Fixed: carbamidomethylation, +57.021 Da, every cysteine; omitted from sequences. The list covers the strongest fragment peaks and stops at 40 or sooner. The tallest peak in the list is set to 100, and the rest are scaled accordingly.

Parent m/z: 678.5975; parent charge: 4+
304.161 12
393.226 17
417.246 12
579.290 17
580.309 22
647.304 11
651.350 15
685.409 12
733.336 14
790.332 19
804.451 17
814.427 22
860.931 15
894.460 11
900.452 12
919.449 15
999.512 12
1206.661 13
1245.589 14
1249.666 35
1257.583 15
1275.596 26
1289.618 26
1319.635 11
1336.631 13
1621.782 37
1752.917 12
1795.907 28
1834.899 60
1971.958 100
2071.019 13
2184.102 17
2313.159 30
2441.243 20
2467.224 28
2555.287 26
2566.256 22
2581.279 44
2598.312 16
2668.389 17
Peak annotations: -
Peptide call: no reliable match
Measured neutral mass: 2710.361 Da

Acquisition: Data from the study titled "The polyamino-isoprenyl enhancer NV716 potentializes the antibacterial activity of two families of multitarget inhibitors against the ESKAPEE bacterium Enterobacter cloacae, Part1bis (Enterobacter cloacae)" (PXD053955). Origin (species): Enterobacter cloacae. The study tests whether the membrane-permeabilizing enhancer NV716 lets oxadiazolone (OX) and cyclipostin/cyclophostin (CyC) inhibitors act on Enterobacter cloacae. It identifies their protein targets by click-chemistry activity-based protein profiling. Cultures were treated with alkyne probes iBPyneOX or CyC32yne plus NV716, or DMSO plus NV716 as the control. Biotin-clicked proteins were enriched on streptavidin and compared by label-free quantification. Conditions of this sample: strain: ATCC 23355; material: cell lysate; extract: streptavidin enrichment of click-labelled proteins. Proteins were proteolysed with trypsin. These spectra were measured on Q Exactive Plus. The software merged each recognised isotope cluster into one peak at charge 1.